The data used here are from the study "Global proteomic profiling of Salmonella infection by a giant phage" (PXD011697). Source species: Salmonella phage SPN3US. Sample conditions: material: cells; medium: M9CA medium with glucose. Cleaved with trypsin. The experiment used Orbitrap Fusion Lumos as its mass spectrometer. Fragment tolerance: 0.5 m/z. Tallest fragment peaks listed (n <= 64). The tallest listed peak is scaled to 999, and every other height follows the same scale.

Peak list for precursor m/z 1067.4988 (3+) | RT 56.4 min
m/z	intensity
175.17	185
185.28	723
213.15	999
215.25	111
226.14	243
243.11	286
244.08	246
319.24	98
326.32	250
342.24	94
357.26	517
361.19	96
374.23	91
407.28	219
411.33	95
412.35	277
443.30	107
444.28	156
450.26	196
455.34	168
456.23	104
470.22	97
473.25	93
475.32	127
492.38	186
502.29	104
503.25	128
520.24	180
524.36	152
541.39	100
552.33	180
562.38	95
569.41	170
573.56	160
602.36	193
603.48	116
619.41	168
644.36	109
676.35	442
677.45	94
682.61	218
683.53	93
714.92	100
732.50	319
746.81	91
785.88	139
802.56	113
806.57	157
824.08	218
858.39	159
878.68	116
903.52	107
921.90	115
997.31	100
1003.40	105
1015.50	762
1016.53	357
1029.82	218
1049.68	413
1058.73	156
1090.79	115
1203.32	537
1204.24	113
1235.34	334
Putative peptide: LVIENYPQGESEMVTM(+15.99)PNHPNKPEMGSR, probability 85%; alternatively LVIENYPQGESEM(+15.99)VTMPNHPNKPEMGSR, probability 10%
The site of the modification is ambiguous.
Formula: C135H214N38O46S3
Calculated mass: 3199.4737 Da
Precursor error: +0.3 ppm
Cleavages seen: 12 of 27
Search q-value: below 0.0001
Measured neutral mass: 3199.475 Da
Stretches of unproven order: L1-V2, P7-V14, T15-M16, P17-H19, P20-K22, P23-E24, G26-S27
Annotated peaks (best match): 175.17 (y1) | 185.28 (a2) | 213.15 (b2) | 319.24 (y3) | 326.32 (b3) | 450.26 (y4) | 455.34 (b4) | 541.39 (a5) | 552.33 (b5-NH3) | 569.41 (b5) | 676.35 (y6) | 677.45 (y6 isotope) | 682.61 (y12^2+) | 732.50 (b6) | 806.57 (y14^2+) | 824.08 (y22^3+) | 1015.50 (y9) | 1016.53 (y9 isotope) | 1029.82 (y18^2+ or y27^3+) | 1235.34 (y22^2+)